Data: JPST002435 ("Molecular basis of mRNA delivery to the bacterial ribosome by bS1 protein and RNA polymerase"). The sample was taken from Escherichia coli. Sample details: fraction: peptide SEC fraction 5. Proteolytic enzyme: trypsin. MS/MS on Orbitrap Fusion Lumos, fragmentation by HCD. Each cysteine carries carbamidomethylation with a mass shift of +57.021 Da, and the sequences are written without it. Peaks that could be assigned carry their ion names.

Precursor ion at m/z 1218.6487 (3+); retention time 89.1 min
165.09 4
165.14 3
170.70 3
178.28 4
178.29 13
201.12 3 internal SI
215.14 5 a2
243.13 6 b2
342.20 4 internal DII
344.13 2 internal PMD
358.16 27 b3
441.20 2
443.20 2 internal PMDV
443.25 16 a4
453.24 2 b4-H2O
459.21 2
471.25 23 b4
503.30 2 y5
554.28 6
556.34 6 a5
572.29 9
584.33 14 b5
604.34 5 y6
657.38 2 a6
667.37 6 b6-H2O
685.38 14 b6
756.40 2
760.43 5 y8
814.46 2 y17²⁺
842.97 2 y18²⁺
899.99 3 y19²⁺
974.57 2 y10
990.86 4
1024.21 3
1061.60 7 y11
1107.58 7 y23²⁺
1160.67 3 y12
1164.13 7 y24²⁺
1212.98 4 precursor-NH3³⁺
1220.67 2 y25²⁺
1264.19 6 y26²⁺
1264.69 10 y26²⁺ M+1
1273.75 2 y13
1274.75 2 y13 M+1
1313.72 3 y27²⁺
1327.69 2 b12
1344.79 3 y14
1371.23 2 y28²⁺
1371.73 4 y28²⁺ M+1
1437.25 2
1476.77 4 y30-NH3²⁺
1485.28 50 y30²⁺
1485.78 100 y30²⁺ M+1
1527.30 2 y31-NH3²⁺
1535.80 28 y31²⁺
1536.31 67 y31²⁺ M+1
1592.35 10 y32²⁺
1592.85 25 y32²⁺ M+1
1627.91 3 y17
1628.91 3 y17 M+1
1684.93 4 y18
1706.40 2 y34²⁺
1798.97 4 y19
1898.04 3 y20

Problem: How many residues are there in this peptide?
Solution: 36 residues long.

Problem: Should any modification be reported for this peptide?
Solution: No modification to report.

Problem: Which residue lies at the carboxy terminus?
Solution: Lysine, symbol K.

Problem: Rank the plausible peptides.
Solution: LEDIITPMDVSIIGCVVNGPGEALVSTLGVTGGNKK
Est. probability: 99%

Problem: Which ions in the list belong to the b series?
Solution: b2, b3, b4, b5, b6 and b12.

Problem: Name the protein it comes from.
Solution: 4-hydroxy-3-methylbut-2-en-1-yl diphosphate synthase (flavodoxin) (ispG, P62622), residues 291 to 326.

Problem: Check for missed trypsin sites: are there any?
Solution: The enzyme failed to cut after K35, giving a count of 1.

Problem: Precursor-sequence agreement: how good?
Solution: m/z (calc) = 1218.6425; error = +5.1 ppm.